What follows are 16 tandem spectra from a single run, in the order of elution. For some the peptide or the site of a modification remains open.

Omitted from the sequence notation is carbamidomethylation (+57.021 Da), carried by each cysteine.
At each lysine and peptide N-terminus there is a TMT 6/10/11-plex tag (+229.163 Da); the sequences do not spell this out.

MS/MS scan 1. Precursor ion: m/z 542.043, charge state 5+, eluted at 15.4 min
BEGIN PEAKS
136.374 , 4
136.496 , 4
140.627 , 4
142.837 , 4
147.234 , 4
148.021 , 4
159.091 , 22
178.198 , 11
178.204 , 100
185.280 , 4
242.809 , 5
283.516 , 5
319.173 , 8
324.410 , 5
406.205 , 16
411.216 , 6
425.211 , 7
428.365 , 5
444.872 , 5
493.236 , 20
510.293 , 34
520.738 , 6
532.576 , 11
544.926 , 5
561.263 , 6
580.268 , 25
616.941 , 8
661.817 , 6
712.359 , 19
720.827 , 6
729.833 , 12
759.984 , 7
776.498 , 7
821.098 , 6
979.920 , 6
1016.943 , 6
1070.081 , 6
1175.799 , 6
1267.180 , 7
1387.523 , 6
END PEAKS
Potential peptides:
  HGSGSGHSSSYGQHGSGSGWSSSSGR	high
Backbone bonds with an ion: 8 of 25
Protein's organism: Homo sapiens
Measured neutral mass: 2705.179 Da
Peaks accounted for:
BEGIN PEAKS
136.374 , 4 <unassigned>
136.496 , 4 <unassigned>
140.627 , 4 <unassigned>
142.837 , 4 <unassigned>
147.234 , 4 <unassigned>
148.021 , 4 <unassigned>
159.091 , 22 <immonium W>
178.198 , 11 <unassigned>
178.204 , 100 <unassigned>
185.280 , 4 <unassigned>
242.809 , 5 <unassigned>
283.516 , 5 <unassigned>
319.173 , 8 <y3>
324.410 , 5 <unassigned>
406.205 , 16 <y4>
411.216 , 6 <unassigned>
425.211 , 7 <b7^2>
428.365 , 5 <unassigned>
444.872 , 5 <unassigned>
493.236 , 20 <y5>
510.293 , 34 <unassigned>
520.738 , 6 <unassigned>
532.576 , 11 <b14^3>
544.926 , 5 <unassigned>
561.263 , 6 <unassigned>
580.268 , 25 <y6>
616.941 , 8 <unassigned>
661.817 , 6 <unassigned>
712.359 , 19 <b6>
720.827 , 6 <b13-H2O^2>
729.833 , 12 <b13^2>
759.984 , 7 <unassigned>
776.498 , 7 <unassigned>
821.098 , 6 <unassigned>
979.920 , 6 <unassigned>
1016.943 , 6 <unassigned>
1070.081 , 6 <unassigned>
1175.799 , 6 <unassigned>
1267.180 , 7 <unassigned>
1387.523 , 6 <unassigned>
END PEAKS

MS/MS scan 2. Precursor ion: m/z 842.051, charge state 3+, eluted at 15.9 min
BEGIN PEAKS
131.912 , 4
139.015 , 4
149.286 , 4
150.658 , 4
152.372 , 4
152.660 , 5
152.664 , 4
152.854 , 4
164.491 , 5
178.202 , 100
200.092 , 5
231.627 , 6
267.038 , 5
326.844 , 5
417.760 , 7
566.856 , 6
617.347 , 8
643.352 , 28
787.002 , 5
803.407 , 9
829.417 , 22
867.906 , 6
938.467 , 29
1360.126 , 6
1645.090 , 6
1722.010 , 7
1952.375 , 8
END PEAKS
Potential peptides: no reliable match
Measured neutral mass: 2523.131 Da

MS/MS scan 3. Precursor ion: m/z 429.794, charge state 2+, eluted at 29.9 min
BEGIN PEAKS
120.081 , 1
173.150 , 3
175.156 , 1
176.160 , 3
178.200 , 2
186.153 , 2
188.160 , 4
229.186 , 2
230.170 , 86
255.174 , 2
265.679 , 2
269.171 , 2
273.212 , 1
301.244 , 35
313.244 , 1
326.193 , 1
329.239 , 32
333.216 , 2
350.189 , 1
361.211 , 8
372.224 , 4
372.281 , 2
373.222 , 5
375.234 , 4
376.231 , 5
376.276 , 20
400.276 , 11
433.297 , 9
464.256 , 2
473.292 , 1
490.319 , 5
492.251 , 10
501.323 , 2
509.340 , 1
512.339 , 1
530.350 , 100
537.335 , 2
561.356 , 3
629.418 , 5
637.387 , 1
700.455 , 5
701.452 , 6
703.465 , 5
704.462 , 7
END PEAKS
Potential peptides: no confident match
Measured neutral mass: 857.573 Da

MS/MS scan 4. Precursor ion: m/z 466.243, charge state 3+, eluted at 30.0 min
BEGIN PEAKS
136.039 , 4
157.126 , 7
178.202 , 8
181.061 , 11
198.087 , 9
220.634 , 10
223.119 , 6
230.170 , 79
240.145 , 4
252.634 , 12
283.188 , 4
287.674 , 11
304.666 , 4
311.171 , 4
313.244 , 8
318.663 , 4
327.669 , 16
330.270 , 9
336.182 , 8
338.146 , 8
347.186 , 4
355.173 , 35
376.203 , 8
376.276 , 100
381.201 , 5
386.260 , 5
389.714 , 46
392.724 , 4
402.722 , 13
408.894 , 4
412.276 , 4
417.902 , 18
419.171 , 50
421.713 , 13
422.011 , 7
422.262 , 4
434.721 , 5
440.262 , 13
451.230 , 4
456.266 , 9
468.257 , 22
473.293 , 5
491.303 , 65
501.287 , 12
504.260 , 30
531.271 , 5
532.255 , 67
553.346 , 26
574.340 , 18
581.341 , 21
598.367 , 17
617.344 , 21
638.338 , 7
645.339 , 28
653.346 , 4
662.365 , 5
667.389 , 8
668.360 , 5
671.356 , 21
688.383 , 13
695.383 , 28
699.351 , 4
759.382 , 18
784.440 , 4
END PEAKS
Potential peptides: unidentified
Measured neutral mass: 1395.707 Da

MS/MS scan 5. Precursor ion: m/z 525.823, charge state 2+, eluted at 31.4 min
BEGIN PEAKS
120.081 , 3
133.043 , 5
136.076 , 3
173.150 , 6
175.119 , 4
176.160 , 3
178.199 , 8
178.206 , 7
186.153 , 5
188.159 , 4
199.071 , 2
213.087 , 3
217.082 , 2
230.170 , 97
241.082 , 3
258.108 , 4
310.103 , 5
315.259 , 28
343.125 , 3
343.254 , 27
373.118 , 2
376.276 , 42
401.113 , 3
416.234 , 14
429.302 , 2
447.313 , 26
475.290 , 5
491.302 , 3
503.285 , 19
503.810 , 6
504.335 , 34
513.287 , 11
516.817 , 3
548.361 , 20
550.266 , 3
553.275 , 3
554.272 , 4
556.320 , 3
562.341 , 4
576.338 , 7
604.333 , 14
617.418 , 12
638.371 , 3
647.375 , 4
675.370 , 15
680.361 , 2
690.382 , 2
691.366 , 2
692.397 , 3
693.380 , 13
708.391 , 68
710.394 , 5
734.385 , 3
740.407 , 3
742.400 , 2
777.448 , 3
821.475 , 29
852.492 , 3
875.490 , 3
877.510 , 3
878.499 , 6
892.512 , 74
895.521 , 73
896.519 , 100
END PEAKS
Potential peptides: no peptide assigned
Measured neutral mass: 1049.631 Da

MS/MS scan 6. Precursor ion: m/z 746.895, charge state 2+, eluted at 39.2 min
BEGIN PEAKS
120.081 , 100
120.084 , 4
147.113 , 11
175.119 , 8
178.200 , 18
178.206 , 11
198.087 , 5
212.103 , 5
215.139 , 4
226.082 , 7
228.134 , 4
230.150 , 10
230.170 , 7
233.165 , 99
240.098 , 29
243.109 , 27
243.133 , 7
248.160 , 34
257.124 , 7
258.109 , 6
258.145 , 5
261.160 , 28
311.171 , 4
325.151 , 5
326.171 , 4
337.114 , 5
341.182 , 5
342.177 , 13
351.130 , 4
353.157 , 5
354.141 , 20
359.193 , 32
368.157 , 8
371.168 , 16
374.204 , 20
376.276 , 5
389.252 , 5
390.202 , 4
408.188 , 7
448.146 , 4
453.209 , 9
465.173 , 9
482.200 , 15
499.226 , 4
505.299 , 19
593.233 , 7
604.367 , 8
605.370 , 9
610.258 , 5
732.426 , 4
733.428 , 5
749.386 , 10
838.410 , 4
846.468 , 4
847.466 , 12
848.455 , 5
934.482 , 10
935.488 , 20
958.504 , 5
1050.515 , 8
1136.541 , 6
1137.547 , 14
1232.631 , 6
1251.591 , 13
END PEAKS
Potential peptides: no confident match
Measured neutral mass: 1491.775 Da

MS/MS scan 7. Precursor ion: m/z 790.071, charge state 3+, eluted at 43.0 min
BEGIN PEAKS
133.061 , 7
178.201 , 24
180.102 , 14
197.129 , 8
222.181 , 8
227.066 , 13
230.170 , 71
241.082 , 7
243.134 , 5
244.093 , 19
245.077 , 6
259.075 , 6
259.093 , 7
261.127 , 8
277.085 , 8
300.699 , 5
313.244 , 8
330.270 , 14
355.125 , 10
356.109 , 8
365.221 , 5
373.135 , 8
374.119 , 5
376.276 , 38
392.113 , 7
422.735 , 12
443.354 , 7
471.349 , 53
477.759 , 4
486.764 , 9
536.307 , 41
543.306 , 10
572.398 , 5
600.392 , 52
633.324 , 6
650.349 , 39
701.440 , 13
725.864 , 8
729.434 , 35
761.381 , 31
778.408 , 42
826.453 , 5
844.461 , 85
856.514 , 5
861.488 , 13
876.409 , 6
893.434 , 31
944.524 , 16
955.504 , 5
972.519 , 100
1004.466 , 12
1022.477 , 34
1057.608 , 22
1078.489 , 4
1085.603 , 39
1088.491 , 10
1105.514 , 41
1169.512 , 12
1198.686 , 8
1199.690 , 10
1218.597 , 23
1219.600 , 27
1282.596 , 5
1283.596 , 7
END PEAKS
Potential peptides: no reliable match
Measured neutral mass: 2367.191 Da

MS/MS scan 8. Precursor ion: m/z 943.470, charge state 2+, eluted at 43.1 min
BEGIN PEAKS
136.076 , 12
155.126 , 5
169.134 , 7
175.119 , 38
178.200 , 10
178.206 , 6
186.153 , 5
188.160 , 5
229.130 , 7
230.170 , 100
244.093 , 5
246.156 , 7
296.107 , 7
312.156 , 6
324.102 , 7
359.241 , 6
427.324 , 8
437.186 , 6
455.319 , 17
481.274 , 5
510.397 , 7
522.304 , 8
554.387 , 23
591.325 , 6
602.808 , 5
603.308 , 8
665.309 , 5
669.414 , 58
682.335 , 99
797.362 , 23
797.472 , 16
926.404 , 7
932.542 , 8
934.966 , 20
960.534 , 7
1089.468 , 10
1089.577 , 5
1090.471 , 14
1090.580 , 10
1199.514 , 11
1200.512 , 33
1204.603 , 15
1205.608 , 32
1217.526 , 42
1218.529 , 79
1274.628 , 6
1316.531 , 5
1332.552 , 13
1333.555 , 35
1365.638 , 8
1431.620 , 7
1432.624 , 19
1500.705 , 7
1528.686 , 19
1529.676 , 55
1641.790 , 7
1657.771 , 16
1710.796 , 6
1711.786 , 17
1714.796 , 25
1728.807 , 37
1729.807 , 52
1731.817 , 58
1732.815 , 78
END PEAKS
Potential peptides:
  QYSSHTRDHCLPR	very low
Measured neutral mass: 1884.925 Da
Peaks accounted for:
BEGIN PEAKS
136.076 , 12 <immonium Y>
155.126 , 5 <unassigned>
169.134 , 7 <unassigned>
175.119 , 38 <y1>
178.200 , 10 <unassigned>
178.206 , 6 <unassigned>
186.153 , 5 <unassigned>
188.160 , 5 <unassigned>
229.130 , 7 <unassigned>
230.170 , 100 <tag ion>
244.093 , 5 <unassigned>
246.156 , 7 <unassigned>
296.107 , 7 <unassigned>
312.156 , 6 <unassigned>
324.102 , 7 <unassigned>
359.241 , 6 <unassigned>
427.324 , 8 <unassigned>
437.186 , 6 <unassigned>
455.319 , 17 <unassigned>
481.274 , 5 <unassigned>
510.397 , 7 <unassigned>
522.304 , 8 <unassigned>
554.387 , 23 <unassigned>
591.325 , 6 <unassigned>
602.808 , 5 <b8^2>
603.308 , 8 <unassigned>
665.309 , 5 <y5-NH3>
669.414 , 58 <unassigned>
682.335 , 99 <y5>
797.362 , 23 <y6>
797.472 , 16 <unassigned>
926.404 , 7 <unassigned>
932.542 , 8 <unassigned>
934.966 , 20 <parent-NH3^2>
960.534 , 7 <unassigned>
1089.468 , 10 <unassigned>
1089.577 , 5 <b7>
1090.471 , 14 <unassigned>
1090.580 , 10 <unassigned>
1199.514 , 11 <unassigned>
1200.512 , 33 <unassigned>
1204.603 , 15 <b8>
1205.608 , 32 <unassigned>
1217.526 , 42 <unassigned>
1218.529 , 79 <unassigned>
1274.628 , 6 <unassigned>
1316.531 , 5 <unassigned>
1332.552 , 13 <unassigned>
1333.555 , 35 <unassigned>
1365.638 , 8 <y11>
1431.620 , 7 <unassigned>
1432.624 , 19 <unassigned>
1500.705 , 7 <unassigned>
1528.686 , 19 <y12>
1529.676 , 55 <unassigned>
1641.790 , 7 <unassigned>
1657.771 , 16 <unassigned>
1710.796 , 6 <unassigned>
1711.786 , 17 <b12>
1714.796 , 25 <unassigned>
1728.807 , 37 <unassigned>
1729.807 , 52 <unassigned>
1731.817 , 58 <unassigned>
1732.815 , 78 <unassigned>
END PEAKS

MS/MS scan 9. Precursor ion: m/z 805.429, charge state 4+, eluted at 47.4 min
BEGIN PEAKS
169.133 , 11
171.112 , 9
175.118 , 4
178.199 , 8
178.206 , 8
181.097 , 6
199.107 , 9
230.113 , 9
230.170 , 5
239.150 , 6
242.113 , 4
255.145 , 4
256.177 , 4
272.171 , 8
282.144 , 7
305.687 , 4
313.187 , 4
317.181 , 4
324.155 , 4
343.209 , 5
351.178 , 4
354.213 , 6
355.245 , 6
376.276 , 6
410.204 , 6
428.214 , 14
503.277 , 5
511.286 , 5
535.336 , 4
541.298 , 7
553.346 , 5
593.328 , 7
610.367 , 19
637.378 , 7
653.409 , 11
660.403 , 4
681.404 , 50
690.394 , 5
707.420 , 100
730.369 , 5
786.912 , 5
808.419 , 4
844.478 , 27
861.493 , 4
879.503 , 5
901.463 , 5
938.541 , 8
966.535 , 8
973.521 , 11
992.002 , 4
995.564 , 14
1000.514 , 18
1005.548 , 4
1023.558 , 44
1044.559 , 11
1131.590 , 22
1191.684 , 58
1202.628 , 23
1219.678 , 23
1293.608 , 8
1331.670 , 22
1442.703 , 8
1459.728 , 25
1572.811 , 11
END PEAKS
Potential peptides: unknown
Measured neutral mass: 3217.687 Da

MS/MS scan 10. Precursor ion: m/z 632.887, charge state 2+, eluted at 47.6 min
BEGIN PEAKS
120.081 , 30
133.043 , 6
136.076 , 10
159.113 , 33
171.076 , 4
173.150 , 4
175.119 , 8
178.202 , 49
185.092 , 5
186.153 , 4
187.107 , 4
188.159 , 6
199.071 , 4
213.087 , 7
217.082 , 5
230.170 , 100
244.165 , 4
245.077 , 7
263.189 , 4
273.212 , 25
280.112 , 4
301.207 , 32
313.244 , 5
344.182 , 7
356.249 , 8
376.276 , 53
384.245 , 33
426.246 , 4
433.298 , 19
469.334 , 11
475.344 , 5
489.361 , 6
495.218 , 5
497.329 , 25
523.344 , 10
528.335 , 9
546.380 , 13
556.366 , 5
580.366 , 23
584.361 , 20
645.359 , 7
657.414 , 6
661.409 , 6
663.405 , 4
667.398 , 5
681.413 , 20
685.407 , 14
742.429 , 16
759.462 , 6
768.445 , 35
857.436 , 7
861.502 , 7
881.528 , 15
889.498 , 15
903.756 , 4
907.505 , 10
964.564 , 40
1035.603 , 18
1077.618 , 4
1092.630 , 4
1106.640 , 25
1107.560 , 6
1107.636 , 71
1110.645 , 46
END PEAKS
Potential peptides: no reliable match
Measured neutral mass: 1263.759 Da

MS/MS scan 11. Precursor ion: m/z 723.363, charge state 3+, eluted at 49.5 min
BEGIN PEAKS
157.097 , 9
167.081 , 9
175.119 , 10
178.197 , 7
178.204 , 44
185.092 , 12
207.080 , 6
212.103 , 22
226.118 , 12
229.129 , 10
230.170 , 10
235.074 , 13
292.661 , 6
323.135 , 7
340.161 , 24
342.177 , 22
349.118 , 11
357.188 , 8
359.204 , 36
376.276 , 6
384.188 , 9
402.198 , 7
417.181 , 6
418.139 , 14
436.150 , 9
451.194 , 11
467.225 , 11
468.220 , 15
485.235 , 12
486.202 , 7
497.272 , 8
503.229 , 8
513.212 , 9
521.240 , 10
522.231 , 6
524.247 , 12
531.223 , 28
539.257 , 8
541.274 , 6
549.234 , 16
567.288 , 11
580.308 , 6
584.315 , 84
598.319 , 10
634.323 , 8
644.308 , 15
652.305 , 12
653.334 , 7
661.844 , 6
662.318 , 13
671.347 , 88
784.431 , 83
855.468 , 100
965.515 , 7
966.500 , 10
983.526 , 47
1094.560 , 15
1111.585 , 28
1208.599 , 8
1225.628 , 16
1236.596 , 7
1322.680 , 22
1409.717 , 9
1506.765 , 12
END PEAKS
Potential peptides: no confident match
Measured neutral mass: 2167.067 Da

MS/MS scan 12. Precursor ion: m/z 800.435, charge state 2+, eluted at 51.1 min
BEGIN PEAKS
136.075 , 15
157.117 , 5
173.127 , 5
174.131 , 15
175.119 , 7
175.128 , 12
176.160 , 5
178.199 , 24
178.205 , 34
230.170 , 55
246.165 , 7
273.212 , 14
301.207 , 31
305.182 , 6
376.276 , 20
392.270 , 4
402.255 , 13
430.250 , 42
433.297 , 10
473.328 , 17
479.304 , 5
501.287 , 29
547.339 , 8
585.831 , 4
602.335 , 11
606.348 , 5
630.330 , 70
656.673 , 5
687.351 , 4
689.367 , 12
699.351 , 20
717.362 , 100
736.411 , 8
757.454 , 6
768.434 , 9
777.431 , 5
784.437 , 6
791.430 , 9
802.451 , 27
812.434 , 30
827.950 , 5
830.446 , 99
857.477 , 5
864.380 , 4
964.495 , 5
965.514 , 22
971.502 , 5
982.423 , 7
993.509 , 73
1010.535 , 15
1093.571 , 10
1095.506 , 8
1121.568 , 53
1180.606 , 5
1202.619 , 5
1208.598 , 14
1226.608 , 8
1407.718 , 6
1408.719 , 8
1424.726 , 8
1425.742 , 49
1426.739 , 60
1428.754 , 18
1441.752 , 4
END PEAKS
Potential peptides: none found
Measured neutral mass: 1598.855 Da

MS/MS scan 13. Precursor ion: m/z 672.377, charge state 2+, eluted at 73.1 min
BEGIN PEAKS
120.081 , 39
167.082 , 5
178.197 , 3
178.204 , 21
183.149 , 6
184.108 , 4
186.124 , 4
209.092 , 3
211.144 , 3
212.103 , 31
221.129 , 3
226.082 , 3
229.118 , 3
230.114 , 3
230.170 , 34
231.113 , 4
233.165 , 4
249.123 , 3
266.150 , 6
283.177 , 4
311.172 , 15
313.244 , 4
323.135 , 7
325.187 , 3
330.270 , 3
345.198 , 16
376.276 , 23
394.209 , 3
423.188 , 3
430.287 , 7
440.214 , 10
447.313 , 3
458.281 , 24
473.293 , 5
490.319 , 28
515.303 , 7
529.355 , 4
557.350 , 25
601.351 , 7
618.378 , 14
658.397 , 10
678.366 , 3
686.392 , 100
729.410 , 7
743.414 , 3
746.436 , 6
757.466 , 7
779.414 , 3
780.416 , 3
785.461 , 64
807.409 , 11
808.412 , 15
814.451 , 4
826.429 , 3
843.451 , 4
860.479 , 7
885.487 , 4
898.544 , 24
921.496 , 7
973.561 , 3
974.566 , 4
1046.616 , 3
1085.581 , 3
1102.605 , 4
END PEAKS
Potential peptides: unassigned
Measured neutral mass: 1342.739 Da

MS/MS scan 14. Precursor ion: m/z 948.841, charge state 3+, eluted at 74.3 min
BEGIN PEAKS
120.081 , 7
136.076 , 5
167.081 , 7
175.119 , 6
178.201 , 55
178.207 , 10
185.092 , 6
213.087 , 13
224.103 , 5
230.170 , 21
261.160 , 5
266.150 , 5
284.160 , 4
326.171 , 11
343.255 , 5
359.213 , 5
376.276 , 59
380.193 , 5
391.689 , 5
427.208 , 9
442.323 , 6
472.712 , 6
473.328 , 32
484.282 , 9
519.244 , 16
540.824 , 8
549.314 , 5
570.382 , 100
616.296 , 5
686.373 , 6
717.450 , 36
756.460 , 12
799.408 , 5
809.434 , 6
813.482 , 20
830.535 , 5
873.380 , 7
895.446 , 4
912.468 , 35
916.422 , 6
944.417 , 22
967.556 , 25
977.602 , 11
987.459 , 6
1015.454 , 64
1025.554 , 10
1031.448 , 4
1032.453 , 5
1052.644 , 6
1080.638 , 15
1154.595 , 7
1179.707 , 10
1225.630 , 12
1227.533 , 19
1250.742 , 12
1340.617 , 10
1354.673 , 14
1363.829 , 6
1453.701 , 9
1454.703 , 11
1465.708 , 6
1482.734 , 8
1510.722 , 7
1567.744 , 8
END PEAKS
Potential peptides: unknown
Measured neutral mass: 2843.501 Da

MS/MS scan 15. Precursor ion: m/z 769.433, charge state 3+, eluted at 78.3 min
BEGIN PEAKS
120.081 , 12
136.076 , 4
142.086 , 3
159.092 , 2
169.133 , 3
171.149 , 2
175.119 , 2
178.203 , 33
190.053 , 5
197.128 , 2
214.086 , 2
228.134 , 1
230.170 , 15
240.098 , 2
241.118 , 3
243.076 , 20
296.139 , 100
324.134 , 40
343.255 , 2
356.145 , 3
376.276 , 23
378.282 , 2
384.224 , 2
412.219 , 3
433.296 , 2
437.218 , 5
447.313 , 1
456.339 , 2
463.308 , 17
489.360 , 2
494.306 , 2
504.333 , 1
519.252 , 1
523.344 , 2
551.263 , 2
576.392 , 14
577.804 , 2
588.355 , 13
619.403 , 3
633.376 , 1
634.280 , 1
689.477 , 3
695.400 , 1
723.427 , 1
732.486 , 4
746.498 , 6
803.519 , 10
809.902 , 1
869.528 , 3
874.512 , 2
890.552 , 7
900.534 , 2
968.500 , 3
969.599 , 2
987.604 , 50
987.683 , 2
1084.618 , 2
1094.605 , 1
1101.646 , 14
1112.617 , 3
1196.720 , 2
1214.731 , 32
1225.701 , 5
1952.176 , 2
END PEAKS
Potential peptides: none found
Measured neutral mass: 2305.277 Da

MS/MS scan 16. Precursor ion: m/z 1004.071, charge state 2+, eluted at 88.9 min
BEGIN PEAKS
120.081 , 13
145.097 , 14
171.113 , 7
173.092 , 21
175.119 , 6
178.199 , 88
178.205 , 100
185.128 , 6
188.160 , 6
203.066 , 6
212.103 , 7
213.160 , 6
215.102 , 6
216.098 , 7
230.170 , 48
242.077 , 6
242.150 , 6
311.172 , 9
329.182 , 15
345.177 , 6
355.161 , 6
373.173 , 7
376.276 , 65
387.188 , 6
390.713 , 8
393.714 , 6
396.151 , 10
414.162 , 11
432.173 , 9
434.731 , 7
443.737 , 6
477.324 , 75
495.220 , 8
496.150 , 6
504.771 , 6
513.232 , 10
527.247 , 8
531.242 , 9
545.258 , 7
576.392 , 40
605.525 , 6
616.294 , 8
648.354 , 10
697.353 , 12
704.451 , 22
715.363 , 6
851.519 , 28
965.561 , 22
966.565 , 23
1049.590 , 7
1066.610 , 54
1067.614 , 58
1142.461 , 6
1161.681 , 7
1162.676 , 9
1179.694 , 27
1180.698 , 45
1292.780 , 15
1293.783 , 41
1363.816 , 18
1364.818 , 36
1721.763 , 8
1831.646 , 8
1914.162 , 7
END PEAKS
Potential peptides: unassigned
Measured neutral mass: 2006.127 Da

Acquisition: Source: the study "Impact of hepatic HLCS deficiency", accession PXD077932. Sample species: Mus musculus. Conditions of this sample: run type: fraction series; material: liver; genotype: Hlcs floxed; time: 24 h fasted; tmt mix: eGFP-injected control and iCre-injected Hlcs liver knockout; fraction: 10. The sample was digested using trypsin. The instrument was Orbitrap Fusion Lumos, and the fragmentation method was HCD.